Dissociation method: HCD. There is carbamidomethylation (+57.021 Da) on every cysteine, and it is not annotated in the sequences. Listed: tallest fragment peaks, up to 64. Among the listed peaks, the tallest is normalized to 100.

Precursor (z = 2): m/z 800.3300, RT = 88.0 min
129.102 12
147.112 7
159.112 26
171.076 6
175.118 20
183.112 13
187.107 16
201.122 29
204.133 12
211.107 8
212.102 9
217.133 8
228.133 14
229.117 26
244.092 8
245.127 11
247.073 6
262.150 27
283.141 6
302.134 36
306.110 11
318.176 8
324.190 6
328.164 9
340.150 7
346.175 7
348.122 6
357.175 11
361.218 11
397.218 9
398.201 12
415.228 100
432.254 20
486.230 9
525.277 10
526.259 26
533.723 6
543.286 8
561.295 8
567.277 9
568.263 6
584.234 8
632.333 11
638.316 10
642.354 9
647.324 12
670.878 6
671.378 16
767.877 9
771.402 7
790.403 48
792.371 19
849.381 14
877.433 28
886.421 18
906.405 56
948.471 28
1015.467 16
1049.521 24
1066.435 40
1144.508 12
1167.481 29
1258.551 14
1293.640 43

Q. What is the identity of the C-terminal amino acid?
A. The residue is arginine (R).

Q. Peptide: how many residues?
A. Number of residues: 15.

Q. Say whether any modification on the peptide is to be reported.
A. No, none to report.

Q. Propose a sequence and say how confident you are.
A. SVDMTCGGCAEAVSR
ID confidence: almost certain
Not ruled out: none

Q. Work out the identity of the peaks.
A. 175.118: y1+ +R | 262.150: y2+ +S | 361.218: y3+ +V | 432.254: y4+ +A | 561.295: y5+ +E | 632.333: y6+ +A | 849.381: y8+ +GC | 906.405: y9+ +G | 1066.435: y10+ +C | 533.723: y10++ | 1167.481: y11+ +T | 187.107: b2+ +SV | 302.134: b3+ +D | 415.228: y4-NH3+ | 543.286: y5-H2O+ | 159.112: a2+ | 247.073: internal-DM | 348.122: internal-DMT

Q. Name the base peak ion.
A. What appears at m/z 415.228 is y4-NH3+, namely the last 4 residues (AVSR), charge 1+ after loss of ammonia.

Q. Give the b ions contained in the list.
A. b2 and b3.

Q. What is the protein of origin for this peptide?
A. Copper transport protein ATOX1 (ATOX1, O00244), residues 7 to 21.